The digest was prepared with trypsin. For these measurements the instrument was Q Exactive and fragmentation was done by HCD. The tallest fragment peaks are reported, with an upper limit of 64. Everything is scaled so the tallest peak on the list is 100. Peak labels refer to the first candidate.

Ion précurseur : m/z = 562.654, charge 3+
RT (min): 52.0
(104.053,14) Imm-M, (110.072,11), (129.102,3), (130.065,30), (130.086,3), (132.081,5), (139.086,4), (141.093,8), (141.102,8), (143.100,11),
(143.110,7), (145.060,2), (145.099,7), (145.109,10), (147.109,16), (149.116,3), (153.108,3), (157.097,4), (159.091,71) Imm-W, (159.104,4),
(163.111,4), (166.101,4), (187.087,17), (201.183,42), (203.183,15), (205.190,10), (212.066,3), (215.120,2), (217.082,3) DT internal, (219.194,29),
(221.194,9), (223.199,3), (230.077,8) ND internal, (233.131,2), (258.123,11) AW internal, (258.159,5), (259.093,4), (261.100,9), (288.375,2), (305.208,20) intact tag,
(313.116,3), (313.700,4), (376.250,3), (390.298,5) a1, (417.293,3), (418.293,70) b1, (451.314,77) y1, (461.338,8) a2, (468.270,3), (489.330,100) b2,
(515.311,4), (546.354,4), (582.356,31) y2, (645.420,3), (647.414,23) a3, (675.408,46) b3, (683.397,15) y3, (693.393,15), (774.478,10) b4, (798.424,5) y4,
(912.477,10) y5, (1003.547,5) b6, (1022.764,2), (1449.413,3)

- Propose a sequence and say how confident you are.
  * [iTRAQ8plex]-LAWVNDTMK[iTRAQ8plex]	confident

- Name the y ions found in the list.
  y1, y2, y3, y4 and y5.